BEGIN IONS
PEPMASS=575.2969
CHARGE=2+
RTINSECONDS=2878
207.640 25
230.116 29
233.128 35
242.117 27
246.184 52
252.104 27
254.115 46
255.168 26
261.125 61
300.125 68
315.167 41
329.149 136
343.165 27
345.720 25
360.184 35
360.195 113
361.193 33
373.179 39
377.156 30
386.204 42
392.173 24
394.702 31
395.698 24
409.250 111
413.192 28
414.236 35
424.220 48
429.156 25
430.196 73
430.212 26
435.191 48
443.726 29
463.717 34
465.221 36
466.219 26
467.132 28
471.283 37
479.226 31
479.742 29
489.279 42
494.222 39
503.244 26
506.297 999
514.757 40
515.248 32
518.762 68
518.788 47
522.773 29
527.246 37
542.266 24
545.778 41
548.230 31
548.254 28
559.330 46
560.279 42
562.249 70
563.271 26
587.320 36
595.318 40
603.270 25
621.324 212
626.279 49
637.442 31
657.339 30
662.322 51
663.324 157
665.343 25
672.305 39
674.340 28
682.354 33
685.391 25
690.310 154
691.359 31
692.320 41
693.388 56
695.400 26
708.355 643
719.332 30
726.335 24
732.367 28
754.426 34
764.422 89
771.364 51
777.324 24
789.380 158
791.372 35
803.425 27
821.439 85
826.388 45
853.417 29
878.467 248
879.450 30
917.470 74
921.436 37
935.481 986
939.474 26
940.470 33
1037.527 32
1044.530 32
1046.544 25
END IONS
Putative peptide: DVGGLSDPYVK (99%)
PTMs: none
Elemental formula: C51H80N12O18
Calculated monoisotopic mass: 1148.5714 Da
Mass error: +6.9 ppm
Bonds covered: 8 of 10
Peptide ends: one end was not made by the enzyme
Marked peaks: int. PY-CO = 233.13; y(2) = 246.18; b(3)-H2O = 254.12; int. PY = 261.13; int. GGLS = 315.17; b(4) = 329.15; y(3) = 409.25; b(5)-H2O = 424.22; y(4)-NH3 = 489.28; y(4) = 506.30; y(5) = 621.32; b(7)-H2O = 626.28; y(6) = 708.36; y(7)-H2O = 803.43; y(7) = 821.44; y(8) = 878.47; y(9)-H2O = 917.47; y(9) = 935.48

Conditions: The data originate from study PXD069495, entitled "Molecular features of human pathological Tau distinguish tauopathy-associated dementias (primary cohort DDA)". Taxon: Homo sapiens. Experimental condition: material: cerebral cortex; clinical group: Alzheimer disease; extract: sarkosyl-insoluble fraction. Proteins were proteolysed with trypsin. The mass spectrometer used for acquisition was timsTOF Pro.